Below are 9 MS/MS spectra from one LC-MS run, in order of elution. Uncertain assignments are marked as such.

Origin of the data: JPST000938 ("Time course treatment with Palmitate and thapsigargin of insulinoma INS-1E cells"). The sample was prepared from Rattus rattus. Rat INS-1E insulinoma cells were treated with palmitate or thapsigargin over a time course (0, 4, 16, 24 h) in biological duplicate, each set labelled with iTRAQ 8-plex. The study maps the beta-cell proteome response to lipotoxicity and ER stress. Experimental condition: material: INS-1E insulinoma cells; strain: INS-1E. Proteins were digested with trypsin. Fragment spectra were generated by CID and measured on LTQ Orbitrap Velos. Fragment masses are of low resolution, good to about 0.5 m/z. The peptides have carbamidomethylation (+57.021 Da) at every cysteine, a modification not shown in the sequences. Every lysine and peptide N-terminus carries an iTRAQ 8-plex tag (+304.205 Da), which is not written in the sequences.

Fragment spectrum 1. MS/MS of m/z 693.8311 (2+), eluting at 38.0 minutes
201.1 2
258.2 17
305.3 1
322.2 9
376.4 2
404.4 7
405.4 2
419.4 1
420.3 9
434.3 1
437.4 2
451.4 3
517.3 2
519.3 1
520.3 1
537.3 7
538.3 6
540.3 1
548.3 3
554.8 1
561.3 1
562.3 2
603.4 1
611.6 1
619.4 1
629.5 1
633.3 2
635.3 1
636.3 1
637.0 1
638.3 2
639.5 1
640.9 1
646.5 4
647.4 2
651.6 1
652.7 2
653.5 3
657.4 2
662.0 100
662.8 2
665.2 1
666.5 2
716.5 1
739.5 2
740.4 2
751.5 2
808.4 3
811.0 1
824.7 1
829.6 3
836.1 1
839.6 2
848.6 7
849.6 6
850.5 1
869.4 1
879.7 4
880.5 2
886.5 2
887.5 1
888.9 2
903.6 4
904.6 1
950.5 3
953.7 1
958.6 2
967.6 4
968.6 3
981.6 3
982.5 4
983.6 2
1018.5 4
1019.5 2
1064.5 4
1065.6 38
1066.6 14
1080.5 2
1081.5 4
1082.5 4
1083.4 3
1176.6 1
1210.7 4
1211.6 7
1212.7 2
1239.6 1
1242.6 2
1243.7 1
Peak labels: nothing assigned
Best candidate: no reliable match

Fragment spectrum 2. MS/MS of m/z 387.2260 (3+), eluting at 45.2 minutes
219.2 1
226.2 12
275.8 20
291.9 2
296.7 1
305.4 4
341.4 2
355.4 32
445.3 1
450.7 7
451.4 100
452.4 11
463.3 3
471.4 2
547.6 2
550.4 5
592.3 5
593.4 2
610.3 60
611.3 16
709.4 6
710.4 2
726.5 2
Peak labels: nothing assigned
Best candidate: none found

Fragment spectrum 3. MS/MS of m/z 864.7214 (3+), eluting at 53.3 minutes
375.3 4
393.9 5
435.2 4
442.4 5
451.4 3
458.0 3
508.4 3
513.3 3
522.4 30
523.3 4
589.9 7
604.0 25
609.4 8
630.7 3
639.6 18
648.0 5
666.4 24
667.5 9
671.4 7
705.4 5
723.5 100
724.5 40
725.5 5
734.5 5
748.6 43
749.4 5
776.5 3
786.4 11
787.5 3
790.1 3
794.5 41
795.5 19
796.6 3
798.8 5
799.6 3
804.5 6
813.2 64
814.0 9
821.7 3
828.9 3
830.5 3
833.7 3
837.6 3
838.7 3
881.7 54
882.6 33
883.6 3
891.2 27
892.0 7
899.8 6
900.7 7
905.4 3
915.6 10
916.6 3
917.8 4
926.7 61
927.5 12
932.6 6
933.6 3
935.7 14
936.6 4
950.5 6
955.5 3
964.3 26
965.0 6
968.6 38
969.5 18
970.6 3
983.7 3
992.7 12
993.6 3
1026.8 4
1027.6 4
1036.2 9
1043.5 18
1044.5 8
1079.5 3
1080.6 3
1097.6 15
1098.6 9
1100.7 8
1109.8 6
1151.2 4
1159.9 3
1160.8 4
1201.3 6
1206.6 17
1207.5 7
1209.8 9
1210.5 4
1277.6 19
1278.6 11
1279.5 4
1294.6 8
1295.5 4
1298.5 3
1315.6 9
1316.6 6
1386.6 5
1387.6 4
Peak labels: nothing assigned
Best candidate: unknown

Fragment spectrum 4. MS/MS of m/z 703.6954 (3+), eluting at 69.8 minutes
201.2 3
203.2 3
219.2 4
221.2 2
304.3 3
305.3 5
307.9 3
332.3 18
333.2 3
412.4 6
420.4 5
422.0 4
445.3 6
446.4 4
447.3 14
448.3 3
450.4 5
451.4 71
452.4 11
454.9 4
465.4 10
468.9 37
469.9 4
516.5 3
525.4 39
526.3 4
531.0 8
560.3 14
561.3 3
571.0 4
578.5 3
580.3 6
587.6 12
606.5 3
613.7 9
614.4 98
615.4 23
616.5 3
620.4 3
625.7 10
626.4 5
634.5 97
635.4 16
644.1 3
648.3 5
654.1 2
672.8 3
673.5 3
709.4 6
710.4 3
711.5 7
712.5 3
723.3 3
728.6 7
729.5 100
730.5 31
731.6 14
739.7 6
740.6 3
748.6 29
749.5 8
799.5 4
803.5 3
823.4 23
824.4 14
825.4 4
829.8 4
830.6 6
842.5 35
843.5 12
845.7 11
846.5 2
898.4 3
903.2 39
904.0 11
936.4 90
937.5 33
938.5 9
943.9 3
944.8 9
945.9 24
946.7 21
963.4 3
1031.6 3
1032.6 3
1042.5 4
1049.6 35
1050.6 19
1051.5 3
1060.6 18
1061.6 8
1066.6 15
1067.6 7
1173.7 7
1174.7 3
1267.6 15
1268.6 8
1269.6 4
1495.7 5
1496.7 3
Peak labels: nothing assigned
Best candidate: unknown

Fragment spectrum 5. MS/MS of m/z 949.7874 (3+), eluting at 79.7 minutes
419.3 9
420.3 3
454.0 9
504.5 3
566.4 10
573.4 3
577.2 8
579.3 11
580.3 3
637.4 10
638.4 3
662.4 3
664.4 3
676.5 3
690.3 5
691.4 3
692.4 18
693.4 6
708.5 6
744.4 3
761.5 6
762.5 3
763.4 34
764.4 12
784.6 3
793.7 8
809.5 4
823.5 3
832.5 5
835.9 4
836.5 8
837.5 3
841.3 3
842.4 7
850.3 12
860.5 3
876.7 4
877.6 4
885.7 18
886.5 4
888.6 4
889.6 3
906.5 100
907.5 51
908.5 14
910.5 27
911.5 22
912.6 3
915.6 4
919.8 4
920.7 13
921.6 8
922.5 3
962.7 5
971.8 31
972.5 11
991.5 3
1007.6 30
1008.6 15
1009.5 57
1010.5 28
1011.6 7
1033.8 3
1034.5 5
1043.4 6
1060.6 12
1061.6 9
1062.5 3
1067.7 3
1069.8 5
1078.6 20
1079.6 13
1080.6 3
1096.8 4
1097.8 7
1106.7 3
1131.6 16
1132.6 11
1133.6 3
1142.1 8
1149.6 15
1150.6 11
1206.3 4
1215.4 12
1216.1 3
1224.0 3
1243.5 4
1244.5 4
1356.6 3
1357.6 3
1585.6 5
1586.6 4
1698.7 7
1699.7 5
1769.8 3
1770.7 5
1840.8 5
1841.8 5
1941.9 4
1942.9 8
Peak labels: nothing assigned
Best candidate: unassigned

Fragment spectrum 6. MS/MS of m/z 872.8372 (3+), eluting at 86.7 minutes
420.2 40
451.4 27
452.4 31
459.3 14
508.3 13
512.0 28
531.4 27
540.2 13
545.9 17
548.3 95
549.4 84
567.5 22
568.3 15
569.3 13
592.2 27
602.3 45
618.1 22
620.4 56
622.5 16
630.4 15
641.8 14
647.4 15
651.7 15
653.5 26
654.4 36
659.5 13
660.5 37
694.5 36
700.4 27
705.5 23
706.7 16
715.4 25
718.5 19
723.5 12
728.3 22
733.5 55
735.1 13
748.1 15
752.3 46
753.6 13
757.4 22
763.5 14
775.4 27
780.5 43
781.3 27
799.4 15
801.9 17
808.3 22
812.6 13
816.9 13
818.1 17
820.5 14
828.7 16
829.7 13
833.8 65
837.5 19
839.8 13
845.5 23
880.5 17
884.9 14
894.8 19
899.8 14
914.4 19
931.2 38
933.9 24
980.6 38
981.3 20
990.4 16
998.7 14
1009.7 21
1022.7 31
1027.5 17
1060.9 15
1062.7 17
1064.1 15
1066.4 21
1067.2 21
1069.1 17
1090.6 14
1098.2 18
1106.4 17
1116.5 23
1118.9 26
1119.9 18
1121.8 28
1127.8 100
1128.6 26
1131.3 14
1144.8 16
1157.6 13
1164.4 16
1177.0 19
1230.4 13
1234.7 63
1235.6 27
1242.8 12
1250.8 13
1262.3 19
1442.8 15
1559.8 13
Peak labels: nothing assigned
Best candidate: no reliable match

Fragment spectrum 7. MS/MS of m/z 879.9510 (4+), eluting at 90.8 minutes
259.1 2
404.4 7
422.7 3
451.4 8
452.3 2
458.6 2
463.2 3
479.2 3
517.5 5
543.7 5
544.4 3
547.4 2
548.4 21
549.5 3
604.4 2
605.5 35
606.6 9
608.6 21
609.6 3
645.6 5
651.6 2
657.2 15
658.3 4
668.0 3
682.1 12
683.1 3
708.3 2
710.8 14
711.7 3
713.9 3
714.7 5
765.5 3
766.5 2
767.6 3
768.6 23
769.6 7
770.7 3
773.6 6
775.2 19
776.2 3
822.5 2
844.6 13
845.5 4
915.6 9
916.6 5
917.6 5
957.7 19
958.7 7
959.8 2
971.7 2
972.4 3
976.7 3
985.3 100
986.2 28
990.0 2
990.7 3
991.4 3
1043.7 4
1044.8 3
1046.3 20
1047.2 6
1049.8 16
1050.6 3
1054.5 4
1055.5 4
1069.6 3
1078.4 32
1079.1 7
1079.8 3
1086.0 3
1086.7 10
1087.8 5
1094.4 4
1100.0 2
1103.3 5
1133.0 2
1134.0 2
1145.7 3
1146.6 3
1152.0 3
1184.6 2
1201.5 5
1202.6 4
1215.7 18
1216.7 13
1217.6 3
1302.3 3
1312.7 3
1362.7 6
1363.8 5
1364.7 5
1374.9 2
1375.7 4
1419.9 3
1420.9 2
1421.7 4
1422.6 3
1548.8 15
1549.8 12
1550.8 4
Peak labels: nothing assigned
Best candidate: no confident match

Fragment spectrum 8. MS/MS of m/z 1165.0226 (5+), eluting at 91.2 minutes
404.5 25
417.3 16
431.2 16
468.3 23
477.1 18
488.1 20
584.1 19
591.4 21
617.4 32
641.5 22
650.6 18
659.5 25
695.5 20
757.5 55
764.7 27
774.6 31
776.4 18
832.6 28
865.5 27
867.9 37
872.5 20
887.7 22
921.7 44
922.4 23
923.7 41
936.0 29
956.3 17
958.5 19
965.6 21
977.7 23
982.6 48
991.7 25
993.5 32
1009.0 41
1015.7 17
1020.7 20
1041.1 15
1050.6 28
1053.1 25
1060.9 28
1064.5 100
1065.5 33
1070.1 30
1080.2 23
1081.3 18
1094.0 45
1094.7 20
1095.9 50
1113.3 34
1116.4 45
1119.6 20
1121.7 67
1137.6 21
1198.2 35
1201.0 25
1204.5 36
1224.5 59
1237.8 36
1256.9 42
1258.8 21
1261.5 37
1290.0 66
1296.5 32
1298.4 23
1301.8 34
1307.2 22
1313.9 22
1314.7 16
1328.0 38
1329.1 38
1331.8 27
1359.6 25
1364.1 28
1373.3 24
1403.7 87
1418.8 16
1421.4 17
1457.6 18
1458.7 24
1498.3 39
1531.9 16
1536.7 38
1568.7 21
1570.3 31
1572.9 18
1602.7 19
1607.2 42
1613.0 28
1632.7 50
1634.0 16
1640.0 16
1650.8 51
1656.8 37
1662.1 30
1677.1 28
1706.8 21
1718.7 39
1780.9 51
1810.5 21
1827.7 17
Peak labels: nothing assigned
Best candidate: unidentified

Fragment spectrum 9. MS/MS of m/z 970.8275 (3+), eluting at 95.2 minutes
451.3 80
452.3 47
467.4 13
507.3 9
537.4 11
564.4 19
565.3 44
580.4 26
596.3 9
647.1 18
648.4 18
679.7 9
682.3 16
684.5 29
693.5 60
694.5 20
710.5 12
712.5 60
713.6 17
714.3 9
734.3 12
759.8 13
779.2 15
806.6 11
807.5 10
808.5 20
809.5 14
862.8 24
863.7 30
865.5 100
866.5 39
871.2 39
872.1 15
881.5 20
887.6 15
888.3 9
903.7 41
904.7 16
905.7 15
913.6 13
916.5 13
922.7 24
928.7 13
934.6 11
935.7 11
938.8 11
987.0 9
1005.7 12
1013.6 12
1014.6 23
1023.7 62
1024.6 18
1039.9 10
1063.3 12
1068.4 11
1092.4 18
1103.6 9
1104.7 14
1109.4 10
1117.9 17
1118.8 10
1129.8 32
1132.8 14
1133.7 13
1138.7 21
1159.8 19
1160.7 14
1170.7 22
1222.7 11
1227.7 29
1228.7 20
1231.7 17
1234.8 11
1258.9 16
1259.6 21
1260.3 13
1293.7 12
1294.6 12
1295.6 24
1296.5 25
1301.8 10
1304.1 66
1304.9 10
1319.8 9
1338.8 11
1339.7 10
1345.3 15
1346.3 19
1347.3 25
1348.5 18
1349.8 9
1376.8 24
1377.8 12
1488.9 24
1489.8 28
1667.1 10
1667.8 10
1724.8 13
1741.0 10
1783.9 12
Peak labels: nothing assigned
Best candidate: no reliable match